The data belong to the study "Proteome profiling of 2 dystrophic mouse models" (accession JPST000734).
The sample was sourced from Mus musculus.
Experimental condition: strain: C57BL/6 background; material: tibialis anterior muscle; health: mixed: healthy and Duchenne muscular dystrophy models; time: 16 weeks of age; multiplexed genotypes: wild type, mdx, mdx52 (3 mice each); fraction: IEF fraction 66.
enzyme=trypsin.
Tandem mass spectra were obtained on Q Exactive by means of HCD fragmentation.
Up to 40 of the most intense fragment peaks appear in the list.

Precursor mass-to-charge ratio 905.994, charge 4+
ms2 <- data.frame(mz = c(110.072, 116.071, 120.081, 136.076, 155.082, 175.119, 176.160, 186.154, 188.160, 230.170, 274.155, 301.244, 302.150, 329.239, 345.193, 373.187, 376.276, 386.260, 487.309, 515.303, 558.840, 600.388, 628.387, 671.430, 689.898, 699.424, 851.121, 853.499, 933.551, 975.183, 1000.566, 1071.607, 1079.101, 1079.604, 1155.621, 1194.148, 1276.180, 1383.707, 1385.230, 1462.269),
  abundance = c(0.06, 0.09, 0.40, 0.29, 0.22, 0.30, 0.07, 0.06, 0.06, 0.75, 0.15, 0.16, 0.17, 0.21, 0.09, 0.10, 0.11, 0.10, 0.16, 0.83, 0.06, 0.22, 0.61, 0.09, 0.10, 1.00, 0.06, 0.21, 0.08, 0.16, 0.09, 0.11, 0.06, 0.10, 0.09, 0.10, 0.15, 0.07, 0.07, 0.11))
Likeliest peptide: [TMT6plex]-VGEIAPGFAYSE[Methyl]YEK[TMT6plex]EYEK[TMT6plex]EQALIR
Confidence in the match: favoured, 65%
Not ruled out: [TMT6plex]-VGEIAPGFAYSEYEK[TMT6plex]E[Methyl]YEK[TMT6plex]EQALIR (outside chance, 10%); [TMT6plex]-VGEIAPGFAYSEYE[Methyl]K[TMT6plex]EYEK[TMT6plex]EQALIR (outside chance, 10%); something else (outside chance, 15%)
The fragments leave the site open.
Identified fragments (first sequence):
- immonium F, 120.081
- immonium Y, 136.076
- int(PG), 155.082
- y1+, 175.119
- tag ion, 230.170
- a1+, 301.244
- int(PGF), 302.150
- b1+, 329.239
- int(APGF), 373.187
- b2+, 386.260
- a3+, 487.309
- b3+, 515.303
- y5+, 600.388
- b4+, 628.387
- a5+, 671.430
- y9++, 689.898
- b5+, 699.424
- b7+, 853.499
- b8+, 1000.566
- b9+, 1071.607
- y13++, 1079.101
- y13++ 13C, 1079.604
- y15++, 1194.148